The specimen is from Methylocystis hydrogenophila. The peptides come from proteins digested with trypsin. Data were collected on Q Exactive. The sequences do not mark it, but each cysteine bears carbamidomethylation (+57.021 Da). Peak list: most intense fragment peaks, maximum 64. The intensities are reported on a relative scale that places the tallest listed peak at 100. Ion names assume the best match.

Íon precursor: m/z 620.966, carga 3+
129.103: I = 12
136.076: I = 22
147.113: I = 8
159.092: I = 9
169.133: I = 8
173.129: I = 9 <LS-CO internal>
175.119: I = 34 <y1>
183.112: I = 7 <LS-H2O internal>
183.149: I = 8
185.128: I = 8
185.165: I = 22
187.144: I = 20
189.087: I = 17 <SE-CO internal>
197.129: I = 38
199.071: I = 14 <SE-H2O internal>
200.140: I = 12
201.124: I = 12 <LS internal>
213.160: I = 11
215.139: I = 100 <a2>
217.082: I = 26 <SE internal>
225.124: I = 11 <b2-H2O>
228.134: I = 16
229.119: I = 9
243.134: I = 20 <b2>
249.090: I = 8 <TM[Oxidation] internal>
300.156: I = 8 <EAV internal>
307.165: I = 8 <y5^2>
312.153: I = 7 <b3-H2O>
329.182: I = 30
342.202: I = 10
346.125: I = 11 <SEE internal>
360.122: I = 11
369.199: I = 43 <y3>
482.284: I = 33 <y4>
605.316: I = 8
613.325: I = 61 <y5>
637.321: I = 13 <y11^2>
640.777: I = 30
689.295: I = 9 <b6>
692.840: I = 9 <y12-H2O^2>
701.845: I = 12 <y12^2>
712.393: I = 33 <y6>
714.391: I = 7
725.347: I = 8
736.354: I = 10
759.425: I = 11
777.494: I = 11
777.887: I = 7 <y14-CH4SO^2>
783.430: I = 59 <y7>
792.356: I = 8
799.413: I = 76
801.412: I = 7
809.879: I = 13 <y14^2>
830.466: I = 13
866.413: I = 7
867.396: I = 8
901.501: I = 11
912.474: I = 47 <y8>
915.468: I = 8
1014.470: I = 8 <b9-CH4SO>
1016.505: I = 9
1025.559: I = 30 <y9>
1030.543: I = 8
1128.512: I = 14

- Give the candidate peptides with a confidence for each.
  ELSEETM[Oxidation]LEAVMLGHR (confident)

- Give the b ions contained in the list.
  b2 and b6.